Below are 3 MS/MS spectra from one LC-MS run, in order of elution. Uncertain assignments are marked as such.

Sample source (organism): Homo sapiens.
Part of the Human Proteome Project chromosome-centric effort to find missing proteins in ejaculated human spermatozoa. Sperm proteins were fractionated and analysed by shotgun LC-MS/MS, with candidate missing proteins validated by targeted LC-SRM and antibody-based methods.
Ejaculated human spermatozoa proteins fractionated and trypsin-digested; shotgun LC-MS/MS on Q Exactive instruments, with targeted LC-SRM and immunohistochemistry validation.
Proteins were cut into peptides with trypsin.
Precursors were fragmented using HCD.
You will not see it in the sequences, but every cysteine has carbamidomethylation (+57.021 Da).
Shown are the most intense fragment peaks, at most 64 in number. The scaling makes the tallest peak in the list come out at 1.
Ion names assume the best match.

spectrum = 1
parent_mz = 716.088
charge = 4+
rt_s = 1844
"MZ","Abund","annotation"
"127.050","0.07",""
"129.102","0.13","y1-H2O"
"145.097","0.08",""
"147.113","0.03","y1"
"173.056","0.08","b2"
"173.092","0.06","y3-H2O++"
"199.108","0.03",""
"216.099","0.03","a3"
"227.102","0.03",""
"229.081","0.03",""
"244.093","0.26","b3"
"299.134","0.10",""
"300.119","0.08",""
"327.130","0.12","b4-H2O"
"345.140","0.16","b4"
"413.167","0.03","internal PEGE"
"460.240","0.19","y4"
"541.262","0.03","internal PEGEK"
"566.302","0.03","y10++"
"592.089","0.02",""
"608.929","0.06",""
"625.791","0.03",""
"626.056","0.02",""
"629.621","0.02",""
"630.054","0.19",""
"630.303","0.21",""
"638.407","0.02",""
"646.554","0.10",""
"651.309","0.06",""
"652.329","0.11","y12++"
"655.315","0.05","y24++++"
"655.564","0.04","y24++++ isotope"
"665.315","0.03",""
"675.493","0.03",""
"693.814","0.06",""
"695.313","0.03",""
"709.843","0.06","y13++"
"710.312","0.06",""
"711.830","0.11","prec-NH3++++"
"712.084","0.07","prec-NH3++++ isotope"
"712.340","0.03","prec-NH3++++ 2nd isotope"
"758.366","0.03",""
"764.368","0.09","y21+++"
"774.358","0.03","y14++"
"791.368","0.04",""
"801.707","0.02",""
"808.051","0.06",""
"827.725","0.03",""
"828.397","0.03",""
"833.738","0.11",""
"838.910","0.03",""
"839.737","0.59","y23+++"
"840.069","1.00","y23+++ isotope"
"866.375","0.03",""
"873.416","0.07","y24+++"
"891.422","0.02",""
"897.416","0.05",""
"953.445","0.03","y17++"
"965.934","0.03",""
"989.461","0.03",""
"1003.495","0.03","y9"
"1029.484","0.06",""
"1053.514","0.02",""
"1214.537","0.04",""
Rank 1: GDATPEGEKATEKEN(deam)GDKSEAQKPSEK (confidence 0.90)
Mods: deamidation on N15
Explained intensity: 63%
Protein match: Hypoxia up-regulated protein 1 (HYOU1, Q9Y4L1)
Residues: 643-669

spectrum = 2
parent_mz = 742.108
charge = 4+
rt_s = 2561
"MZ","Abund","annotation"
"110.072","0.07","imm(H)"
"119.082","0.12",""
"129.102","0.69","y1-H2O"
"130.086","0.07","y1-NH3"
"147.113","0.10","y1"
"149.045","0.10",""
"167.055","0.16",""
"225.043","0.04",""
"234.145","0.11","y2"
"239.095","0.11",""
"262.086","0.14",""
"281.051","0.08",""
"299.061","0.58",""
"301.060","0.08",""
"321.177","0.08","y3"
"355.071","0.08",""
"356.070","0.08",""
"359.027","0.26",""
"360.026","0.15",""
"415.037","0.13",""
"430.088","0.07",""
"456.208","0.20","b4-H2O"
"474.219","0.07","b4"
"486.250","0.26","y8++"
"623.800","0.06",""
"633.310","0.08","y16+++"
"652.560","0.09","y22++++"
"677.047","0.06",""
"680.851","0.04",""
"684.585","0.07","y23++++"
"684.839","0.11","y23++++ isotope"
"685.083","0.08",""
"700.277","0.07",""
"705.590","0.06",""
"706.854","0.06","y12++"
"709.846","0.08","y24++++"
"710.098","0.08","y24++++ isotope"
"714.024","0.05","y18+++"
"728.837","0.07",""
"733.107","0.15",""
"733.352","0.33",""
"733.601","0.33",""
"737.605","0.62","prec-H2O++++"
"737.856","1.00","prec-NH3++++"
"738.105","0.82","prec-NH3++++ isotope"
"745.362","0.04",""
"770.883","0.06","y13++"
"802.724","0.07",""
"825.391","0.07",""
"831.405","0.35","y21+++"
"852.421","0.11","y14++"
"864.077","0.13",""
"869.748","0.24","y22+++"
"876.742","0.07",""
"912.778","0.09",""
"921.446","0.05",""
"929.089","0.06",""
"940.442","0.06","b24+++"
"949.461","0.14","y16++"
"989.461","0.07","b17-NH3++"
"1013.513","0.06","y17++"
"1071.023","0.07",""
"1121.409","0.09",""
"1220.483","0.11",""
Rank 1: ETKN(deam)SHQNKGHYQNVVEVREEHSSK (confidence 0.60); ETKNSHQN(deam)KGHYQNVVEVREEHSSK (confidence 0.35)
The site of the modification is ambiguous.
Protein match: Semenogelin-1 (SEMG1, P04279)
Residues: 209-233

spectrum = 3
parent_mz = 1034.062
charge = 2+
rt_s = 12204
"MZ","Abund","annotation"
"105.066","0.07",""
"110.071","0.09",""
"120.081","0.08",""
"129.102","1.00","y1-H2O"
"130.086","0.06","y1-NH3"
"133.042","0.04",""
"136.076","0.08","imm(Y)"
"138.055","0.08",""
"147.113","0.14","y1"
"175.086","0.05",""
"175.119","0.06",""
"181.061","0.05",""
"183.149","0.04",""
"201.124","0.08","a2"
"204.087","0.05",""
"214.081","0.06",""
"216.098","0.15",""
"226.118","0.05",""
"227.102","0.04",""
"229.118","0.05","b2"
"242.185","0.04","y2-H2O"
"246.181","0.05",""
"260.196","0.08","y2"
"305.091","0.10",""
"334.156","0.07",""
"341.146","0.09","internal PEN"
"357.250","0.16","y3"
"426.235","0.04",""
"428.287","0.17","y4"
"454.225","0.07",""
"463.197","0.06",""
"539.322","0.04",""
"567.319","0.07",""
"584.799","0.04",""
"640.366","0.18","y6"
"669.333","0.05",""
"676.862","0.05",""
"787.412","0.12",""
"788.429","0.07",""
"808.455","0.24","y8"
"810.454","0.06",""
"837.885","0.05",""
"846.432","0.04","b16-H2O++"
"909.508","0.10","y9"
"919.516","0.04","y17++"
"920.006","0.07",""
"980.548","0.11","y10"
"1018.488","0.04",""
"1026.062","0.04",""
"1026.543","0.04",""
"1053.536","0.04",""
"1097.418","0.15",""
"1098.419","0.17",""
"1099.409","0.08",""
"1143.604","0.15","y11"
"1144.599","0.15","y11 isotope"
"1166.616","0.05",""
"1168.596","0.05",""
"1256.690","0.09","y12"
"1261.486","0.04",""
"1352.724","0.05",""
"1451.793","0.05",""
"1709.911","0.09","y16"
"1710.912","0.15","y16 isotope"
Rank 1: DLKPENLLYATPAPDAPLK as its M+1 isotope (confidence 0.90)
Mods: none
Explained intensity: 55%
Protein match: Calcium/calmodulin-dependent protein kinase type IV (CAMK4, Q16566)
Residues: 164-182